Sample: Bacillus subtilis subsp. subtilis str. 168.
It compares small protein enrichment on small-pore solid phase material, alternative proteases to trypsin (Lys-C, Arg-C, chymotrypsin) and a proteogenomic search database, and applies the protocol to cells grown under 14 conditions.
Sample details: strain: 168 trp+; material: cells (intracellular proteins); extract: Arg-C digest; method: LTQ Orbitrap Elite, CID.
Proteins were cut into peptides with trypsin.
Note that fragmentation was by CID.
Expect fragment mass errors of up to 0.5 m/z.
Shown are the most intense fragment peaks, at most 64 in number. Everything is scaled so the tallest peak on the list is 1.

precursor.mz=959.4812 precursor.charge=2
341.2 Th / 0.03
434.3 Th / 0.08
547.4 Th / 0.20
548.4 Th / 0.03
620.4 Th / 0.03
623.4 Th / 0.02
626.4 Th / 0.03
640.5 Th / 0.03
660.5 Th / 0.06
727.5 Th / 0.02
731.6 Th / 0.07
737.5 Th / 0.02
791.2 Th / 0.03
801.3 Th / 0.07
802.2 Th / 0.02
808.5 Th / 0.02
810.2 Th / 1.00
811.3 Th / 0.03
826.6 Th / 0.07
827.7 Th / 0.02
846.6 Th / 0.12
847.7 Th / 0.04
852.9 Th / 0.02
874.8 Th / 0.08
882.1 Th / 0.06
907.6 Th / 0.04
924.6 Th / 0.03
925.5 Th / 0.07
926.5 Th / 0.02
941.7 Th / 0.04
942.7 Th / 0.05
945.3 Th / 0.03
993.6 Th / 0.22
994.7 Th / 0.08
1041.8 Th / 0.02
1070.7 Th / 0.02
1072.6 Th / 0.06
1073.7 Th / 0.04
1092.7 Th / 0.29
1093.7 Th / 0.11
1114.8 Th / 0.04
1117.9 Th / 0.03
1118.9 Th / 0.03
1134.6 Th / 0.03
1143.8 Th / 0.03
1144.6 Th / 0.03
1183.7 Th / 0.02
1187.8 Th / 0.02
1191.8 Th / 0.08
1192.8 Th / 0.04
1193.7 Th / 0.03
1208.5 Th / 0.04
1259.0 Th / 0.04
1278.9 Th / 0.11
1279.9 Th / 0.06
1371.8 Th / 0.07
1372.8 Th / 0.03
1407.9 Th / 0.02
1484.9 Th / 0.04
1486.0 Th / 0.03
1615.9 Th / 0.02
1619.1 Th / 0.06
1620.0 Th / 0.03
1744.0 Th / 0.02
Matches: {"GIEPNESVVFDAILMQR": "99%"}
Calculated monoisotopic mass: 1916.9666 Da; Precursor mass error: -9.8 ppm; Share of listed intensity explained: 80%; Backbone bonds with an ion: 14 of 16; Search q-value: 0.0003; Protein: Large ribosomal subunit protein uL4 (rplD, P42921); Stretches of unproven order: G1-I2, P4-N5
Assigned peaks:
341.2 Th / 0.03 [?]
434.3 Th / 0.08 [y_3]
547.4 Th / 0.20 [y_4]
548.4 Th / 0.03 [y_4 isotope]
620.4 Th / 0.03 [?]
623.4 Th / 0.02 [b_6-17]
626.4 Th / 0.03 [?]
640.5 Th / 0.03 [b_6]
660.5 Th / 0.06 [y_5]
727.5 Th / 0.02 [b_7]
731.6 Th / 0.07 [y_6]
737.5 Th / 0.02 [?]
791.2 Th / 0.03 [?]
801.3 Th / 0.07 [?]
802.2 Th / 0.02 [?]
808.5 Th / 0.02 [b_8-18]
810.2 Th / 1.00 [y_14^2+]
811.3 Th / 0.03 [?]
826.6 Th / 0.07 [b_8]
827.7 Th / 0.02 [b_8 isotope]
846.6 Th / 0.12 [y_7]
847.7 Th / 0.04 [y_7 isotope]
852.9 Th / 0.02 [?]
874.8 Th / 0.08 [y_15^2+]
882.1 Th / 0.06 [?]
907.6 Th / 0.04 [b_9-18]
924.6 Th / 0.03 [?]
925.5 Th / 0.07 [b_9]
926.5 Th / 0.02 [b_9 isotope]
941.7 Th / 0.04 [?]
942.7 Th / 0.05 [?]
945.3 Th / 0.03 [?]
993.6 Th / 0.22 [y_8]
994.7 Th / 0.08 [y_8 isotope]
1041.8 Th / 0.02 [?]
1070.7 Th / 0.02 [?]
1072.6 Th / 0.06 [b_10]
1073.7 Th / 0.04 [b_10 isotope]
1092.7 Th / 0.29 [y_9]
1093.7 Th / 0.11 [y_9 isotope]
1114.8 Th / 0.04 [?]
1117.9 Th / 0.03 [?]
1118.9 Th / 0.03 [?]
1134.6 Th / 0.03 [?]
1143.8 Th / 0.03 [?]
1144.6 Th / 0.03 [?]
1183.7 Th / 0.02 [?]
1187.8 Th / 0.02 [b_11]
1191.8 Th / 0.08 [y_10]
1192.8 Th / 0.04 [y_10 isotope]
1193.7 Th / 0.03 [?]
1208.5 Th / 0.04 [?]
1259.0 Th / 0.04 [?]
1278.9 Th / 0.11 [y_11]
1279.9 Th / 0.06 [y_11 isotope]
1371.8 Th / 0.07 [b_13]
1372.8 Th / 0.03 [b_13 isotope]
1407.9 Th / 0.02 [y_12]
1484.9 Th / 0.04 [b_14]
1486.0 Th / 0.03 [b_14 isotope]
1615.9 Th / 0.02 [b_15]
1619.1 Th / 0.06 [y_14]
1620.0 Th / 0.03 [y_14 isotope]
1744.0 Th / 0.02 [b_16]